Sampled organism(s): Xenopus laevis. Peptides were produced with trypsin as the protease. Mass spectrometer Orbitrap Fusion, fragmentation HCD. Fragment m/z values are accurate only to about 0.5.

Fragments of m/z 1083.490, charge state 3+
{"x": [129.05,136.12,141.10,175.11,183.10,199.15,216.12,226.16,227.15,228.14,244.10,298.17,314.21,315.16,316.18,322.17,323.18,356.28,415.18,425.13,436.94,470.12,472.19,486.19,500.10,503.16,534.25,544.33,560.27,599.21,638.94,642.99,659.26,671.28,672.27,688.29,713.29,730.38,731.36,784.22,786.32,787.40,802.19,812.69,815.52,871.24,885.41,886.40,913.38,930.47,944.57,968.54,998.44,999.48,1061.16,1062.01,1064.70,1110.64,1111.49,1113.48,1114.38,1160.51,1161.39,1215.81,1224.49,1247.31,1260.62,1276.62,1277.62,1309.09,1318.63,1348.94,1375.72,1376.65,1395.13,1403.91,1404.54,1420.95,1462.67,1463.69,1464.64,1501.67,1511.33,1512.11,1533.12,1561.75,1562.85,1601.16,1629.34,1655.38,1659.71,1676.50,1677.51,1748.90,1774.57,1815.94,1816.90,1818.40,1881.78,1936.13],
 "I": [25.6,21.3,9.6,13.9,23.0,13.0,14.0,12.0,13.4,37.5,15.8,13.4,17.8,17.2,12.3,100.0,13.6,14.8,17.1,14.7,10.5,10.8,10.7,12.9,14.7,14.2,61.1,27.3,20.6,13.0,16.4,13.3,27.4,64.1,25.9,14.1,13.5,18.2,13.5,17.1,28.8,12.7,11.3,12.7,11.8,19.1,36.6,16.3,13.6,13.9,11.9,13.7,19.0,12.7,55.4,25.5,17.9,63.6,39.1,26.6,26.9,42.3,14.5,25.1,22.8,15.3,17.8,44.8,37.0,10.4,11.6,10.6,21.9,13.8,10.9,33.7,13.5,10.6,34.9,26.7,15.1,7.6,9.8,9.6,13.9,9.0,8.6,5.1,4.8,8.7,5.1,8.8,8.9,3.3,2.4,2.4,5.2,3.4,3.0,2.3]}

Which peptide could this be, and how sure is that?
LNSQGDDAEVVGEEEDVSVYDIVDHPDFR (very strong, 99%)

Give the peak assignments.
* 322.17 = y2
* 671.28 = y5
* 1110.64 = y19++
* 534.25 = y4
* 1061.16 = y18++
* 1276.62 = y10
* 1160.51 = y20++
* 228.14 = b2
* 1277.62 = y10 iso1
* 885.41 = y7
* 1462.67 = y12
* 1403.91 = y25++
* 786.32 = y6
* 1463.69 = y12 iso1
* 1113.48 = y9
* 672.27 = y5 iso1
* 1224.49 = y21++
* 1375.72 = y11
* 136.12 = immonium Y
* 998.44 = y8
* 730.38 = b7
* 415.18 = a4
* 638.94 = y10++
* 886.40 = y7 iso1
* 425.13 = b4-H2O
* 500.10 = b5 or y8++
* 688.29 = y11++
* 175.11 = y1
* 1376.65 = y11 iso1
* 913.38 = b9-NH3
* 713.29 = b7-NH3 or b14-H2O++
* 298.17 = b3-NH3
* 999.48 = y8 iso1
* 787.40 = y6 iso1
* 472.19 = a5
* 1511.33 = y27++
* 1561.75 = y13
* 1562.85 = y13 iso1

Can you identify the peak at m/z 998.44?
The annotation at m/z 998.44 is y8, which stands for the last 8 residues (IVDHPDFR), charge 1+.

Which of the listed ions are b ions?
b2 and b7.

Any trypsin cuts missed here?
None present.